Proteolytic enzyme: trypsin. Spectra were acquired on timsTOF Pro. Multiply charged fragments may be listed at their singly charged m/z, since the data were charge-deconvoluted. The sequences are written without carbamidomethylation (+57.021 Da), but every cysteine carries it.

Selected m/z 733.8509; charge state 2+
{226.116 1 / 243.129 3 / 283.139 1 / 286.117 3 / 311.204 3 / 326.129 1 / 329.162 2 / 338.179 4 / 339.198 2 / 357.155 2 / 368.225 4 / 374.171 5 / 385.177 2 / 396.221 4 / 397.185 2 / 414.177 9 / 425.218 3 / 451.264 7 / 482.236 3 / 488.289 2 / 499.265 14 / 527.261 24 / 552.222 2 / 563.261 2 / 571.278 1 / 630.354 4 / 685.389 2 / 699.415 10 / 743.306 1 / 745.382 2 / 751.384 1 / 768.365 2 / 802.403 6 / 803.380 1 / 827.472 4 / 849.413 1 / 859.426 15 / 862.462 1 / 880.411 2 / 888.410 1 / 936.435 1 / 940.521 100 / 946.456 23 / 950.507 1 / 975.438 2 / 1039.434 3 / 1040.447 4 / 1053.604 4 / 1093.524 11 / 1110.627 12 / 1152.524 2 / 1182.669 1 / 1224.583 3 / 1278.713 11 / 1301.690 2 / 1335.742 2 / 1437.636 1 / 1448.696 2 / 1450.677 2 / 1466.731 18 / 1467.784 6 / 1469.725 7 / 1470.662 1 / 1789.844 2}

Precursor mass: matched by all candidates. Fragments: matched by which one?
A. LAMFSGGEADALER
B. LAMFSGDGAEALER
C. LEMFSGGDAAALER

Best fit: C
Per candidate, the matched b and y ions number 2 for A, 2 for B and 8 for C.

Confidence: 99%
Fragment annotation: 630.354: y6, 745.382: y7, 802.403: y8, 859.426: y9, 946.456: y10, 1093.524: y11, 243.129: b2, 374.171: b3